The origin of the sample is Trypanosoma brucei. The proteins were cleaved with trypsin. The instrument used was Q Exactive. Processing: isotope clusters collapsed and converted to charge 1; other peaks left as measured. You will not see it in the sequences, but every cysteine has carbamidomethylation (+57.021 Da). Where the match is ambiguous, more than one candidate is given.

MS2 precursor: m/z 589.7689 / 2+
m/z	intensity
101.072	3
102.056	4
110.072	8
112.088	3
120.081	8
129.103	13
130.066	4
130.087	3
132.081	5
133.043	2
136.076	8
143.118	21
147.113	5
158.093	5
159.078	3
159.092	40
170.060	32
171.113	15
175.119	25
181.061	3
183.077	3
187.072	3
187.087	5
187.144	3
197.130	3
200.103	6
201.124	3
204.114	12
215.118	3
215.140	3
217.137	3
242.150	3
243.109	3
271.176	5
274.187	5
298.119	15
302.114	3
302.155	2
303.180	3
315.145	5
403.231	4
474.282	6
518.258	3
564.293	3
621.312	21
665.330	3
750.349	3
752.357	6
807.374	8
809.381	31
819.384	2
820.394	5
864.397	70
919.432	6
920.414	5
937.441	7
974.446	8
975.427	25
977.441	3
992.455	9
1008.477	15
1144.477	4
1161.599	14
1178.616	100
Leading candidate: WQGGEGGGFGAR
Assignment confidence: near certain, 99%
Modified residues: none
Intensity explained: 39%
Bond coverage: 8 of 11
Taxon: Trypanosoma brucei
Observed mass: 1177.523 Da
Stretches of unproven order: G7-F9, G10-A11
Fragment assignments:
imm(Q)	101.07
imm(E)	102.06
imm(R-NH3)	112.09
imm(F)	120.08
y1-NH3	158.09
imm(W)	159.09
y1	175.12
int QGG	243.11
b2-NH3	298.12
y3	303.18
b2	315.15
y6	564.29
y7	621.31
y8	750.35
y9	807.37
y10	864.40
y11-H2O	974.45
y11-NH3	975.43
y11	992.46